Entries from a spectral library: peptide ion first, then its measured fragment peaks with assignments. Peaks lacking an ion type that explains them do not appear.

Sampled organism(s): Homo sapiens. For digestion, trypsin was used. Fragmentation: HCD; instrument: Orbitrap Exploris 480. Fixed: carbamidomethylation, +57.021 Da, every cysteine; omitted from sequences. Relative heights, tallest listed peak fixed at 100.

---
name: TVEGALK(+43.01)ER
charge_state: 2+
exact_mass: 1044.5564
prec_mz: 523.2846
MZ: [173.128,175.118,201.123,304.160,330.161,423.229,475.260,588.343,659.379,699.369,716.403,828.417,845.444]
relInt: [100,11,33,8,4,4,6,14,7,7,31,17,63]
assignment: ["a2","y1","b2","y2","b3","y7++","y3","y4","y5","y6-NH3","y6","y7-NH3","y7"]
P(correct): 90%

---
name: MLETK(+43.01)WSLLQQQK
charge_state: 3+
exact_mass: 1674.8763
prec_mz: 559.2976
MZ: [129.102,130.086,147.113,159.091,217.136,245.131,258.145,275.172,374.173,385.219,386.204,403.229,475.223,513.279,514.259,531.287,627.339,629.292,646.329,757.443,827.468,844.484,901.415,919.434,1030.571]
relInt: [17,10,16,76,100,28,12,9,12,14,19,20,12,26,50,73,17,18,12,84,12,75,11,10,30]
assignment: ["y1-H2O","y1-NH3","y1","immonium W","a2","b2","y2-NH3","y2","b3","y3-H2O","y3-NH3","y3","b4","y4-H2O","y4-NH3","y4","y5-NH3","b5-NH3","b5","y6","y7-NH3","y7","b7-H2O","b7","y8"]
P(correct): 90%